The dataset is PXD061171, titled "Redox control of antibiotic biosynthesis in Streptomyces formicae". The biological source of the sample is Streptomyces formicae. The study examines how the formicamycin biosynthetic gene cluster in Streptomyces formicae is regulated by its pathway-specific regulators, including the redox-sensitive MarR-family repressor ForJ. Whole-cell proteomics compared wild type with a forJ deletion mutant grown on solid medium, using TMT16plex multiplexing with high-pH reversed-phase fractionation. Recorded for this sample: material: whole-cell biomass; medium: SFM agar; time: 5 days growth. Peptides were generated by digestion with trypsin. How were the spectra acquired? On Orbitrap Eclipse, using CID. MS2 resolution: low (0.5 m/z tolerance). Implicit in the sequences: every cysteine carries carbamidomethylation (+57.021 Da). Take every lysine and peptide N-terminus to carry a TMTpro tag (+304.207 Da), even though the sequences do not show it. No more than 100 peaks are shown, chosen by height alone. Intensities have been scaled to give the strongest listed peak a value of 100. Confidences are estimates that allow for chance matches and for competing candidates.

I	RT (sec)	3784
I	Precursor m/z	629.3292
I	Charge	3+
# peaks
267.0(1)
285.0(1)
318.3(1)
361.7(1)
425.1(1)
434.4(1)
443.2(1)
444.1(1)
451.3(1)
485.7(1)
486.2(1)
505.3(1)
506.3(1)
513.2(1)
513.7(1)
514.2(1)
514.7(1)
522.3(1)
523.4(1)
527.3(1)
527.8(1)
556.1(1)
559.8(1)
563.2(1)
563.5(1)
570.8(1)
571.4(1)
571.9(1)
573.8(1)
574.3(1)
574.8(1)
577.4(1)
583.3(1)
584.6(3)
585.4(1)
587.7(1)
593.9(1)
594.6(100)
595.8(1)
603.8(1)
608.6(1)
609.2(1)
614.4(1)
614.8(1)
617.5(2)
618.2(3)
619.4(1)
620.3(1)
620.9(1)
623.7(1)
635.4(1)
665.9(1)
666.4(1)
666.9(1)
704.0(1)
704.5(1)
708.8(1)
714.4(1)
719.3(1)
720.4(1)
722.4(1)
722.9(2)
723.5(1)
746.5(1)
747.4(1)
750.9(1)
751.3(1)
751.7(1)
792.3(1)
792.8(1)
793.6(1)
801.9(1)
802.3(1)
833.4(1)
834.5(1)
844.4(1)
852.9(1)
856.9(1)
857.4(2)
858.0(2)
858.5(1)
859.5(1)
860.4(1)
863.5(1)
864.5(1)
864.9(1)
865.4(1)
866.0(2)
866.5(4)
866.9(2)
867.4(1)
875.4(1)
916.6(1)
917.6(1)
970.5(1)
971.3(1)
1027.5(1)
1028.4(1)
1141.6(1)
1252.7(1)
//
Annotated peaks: 584.6 = b8^2+ | 866.0 = b13^2+
Call: EALQLGHNYIGTEH 90%
PTMs: only the fixed ones | Molecular formula: C77[13C]7H129N21[15N]2O26 | Calculated mass: 1884.9655 Da | Explained intensity: 3% | Bond coverage: 2 of 13 | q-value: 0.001 | Observed mass: 1884.966 Da | Specificity: one end was not made by the enzyme